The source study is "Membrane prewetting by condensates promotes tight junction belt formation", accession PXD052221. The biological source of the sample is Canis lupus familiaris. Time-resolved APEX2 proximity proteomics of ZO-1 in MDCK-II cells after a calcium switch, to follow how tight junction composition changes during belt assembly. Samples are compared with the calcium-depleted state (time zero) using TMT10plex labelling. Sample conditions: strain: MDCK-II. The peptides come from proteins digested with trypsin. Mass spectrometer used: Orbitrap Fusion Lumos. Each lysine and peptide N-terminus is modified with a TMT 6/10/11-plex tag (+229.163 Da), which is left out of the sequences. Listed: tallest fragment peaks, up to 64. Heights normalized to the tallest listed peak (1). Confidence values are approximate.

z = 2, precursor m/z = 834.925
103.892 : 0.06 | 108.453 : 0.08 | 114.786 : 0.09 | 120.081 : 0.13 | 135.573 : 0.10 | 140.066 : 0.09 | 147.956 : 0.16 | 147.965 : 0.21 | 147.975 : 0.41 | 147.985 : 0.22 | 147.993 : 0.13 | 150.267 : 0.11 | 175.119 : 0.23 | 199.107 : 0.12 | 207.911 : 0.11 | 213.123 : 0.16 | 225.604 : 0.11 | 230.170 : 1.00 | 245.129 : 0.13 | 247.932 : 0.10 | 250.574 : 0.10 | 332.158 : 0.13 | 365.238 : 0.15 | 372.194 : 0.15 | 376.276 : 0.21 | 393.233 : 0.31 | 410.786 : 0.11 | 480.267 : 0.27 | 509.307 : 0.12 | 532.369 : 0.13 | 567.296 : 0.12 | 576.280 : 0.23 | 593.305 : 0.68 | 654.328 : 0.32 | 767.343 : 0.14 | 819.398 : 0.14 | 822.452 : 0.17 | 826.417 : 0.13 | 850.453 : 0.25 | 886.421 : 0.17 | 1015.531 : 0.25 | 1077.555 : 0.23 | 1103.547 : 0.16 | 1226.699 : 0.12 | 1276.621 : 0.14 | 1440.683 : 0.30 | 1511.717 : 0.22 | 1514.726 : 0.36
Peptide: YSSSPVPEPFSSR [99%]
Mods: only the fixed ones
Molecular formula: C72[13C]4H114N17[15N]O24
Intensity explained: 50%
Bond coverage: 7 of 12
From protein: Protein phosphatase 1 regulatory subunit 13 like (PPP1R13L, A0A8I3MSU4)
Protein positions: 78-90
Fragment assignments:
  120.081 Imm-F
  175.119 y1
  230.170 intact tag
  245.129 y2-NH3
  332.158 y3-NH3
  365.238 a1
  393.233 b1
  480.267 b2
  567.296 b3
  576.280 y5-NH3
  593.305 y5
  654.328 b4
  819.398 y7
  822.452 a6
  826.417 parent-NH3++
  850.453 b6
  1015.531 y9
  1276.621 y12